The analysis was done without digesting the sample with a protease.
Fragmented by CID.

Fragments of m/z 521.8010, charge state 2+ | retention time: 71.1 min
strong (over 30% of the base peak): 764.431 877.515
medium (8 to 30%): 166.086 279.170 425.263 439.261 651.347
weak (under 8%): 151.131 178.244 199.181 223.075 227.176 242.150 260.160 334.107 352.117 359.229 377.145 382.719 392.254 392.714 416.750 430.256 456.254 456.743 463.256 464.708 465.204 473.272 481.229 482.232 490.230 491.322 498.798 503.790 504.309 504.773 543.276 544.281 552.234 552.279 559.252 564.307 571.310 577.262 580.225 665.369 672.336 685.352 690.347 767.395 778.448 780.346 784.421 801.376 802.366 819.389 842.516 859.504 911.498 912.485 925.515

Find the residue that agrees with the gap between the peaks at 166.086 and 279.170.
For a gap of 113.084, the match is leucine or isoleucine (L/I), with residue mass 113.084.

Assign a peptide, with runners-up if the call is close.
1. AETHIVLLF	99%

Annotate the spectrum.
166.086: y1 | 199.181: internal-LL-CO | 227.176: internal-LL | 279.170: y2 | 382.719: b7^2+ | 392.254: y3 | 430.256: b8-H2O^2+ | 439.261: b8^2+ | 491.322: y4 | 552.279: b5 | 651.347: b6 | 764.431: b7 | 842.516: y7 | 859.504: b8-H2O | 877.515: b8
Another precursor seems to contribute: NFDLSIEGM(ox)/2 at m/z 521.23, with 223.075: y2 | 352.117: y3 | 377.145: b3 | 465.204: y4 | 490.230: b4 | 552.234: y5 | 577.262: b5 | 690.347: b6 | 780.346: y7 | 819.389: b7